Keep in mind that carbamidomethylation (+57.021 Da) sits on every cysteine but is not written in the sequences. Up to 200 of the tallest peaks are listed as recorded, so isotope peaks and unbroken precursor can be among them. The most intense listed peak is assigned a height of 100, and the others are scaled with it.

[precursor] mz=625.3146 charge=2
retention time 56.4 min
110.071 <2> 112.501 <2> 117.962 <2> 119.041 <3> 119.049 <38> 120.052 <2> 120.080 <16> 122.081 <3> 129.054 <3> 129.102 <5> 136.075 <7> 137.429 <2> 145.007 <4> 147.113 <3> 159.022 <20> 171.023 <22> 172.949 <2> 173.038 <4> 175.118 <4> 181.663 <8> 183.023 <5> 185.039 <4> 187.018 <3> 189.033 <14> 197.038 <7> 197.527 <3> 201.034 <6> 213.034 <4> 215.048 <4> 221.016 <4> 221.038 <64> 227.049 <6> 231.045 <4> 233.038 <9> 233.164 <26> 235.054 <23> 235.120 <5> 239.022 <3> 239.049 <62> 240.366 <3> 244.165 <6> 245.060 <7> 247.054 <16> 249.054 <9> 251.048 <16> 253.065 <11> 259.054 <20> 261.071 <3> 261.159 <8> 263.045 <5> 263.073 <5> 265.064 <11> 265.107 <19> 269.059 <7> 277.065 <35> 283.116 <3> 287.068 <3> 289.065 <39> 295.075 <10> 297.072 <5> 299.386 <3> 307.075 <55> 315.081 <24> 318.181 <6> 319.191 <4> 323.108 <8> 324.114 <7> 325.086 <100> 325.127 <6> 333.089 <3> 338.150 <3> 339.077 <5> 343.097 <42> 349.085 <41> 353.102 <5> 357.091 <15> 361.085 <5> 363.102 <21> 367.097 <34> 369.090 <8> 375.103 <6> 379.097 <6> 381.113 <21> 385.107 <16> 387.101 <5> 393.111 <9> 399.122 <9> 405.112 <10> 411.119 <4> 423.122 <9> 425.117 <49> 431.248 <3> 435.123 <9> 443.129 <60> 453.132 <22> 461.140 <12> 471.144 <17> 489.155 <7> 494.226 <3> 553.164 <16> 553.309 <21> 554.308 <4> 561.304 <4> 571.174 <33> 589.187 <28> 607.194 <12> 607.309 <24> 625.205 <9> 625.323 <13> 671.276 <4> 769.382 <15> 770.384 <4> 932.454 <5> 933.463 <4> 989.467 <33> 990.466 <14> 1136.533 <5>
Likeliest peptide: LFGYSEPHATK [90%]
Mods: none | Calculated mass: 1248.6139 Da | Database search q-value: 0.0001 | Organism: Mycobacterium tuberculosis | Measured neutral mass: 1248.615 Da | Order not shown by the fragments: S5-E6, P7-T10
Annotation:
989.467,y9
233.164,a2
553.309,y5
120.080,imm F
769.382,y7
990.466,y9 isotope
261.159,b2
136.075,imm Y
318.181,b3
1136.533,y10
129.102,y1-H2O
932.454,y8
770.384,y7 isotope
554.308,y5 isotope
933.463,y8 isotope
147.113,y1
110.071,imm H

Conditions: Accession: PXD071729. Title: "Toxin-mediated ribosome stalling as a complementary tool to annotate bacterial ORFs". The sample derives from Mycobacterium tuberculosis H37Rv. The sample was digested using trypsin. Acquired on Orbitrap Eclipse.